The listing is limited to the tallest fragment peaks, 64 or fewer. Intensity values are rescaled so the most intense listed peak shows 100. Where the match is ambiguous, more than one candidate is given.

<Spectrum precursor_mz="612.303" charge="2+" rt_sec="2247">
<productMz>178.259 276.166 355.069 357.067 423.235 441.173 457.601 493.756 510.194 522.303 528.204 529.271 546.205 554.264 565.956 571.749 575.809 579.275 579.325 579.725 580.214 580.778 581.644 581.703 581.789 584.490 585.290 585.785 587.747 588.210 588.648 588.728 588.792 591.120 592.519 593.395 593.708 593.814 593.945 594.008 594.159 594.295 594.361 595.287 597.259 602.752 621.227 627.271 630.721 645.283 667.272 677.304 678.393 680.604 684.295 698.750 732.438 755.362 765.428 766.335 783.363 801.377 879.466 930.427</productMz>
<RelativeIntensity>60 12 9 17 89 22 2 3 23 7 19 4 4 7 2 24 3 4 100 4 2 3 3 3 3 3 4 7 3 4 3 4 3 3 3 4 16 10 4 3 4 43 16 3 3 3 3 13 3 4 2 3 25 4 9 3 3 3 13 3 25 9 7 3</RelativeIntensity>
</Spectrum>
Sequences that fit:
#1 ESQNSVGVFTR [99%]
Modified residues: none
Formula: C51H82N16O19
Explained intensity: 50%
Bonds covered: 7 of 10
Protein match: Spermine oxidase (SMOX, Q9NWM0)
Position in protein: 163-173
Taxon: Homo sapiens
Order not fixed by the main ion series: E1-Q3, T10-R11
Fragment annotation: [(276.166, "y2"), (423.235, "y3"), (441.173, "b4-H2O"), (522.303, "y4"), (528.204, "b5-H2O"), (579.325, "y5"), (627.271, "b6-H2O"), (645.283, "b6"), (678.393, "y6"), (684.295, "b7-H2O"), (765.428, "y7"), (783.363, "b8-H2O"), (801.377, "b8"), (879.466, "y8"), (930.427, "b9-H2O")]

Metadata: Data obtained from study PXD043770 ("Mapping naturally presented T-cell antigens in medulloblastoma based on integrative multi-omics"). The sample was prepared from Homo sapiens. The sample: material: brain tumor tissue; clinical group: medulloblastoma; extract: HLA class I immunoprecipitation (W6/32). The analysis was done without digesting the sample with a protease. Instrument = Orbitrap Fusion Lumos; fragmentation = CID.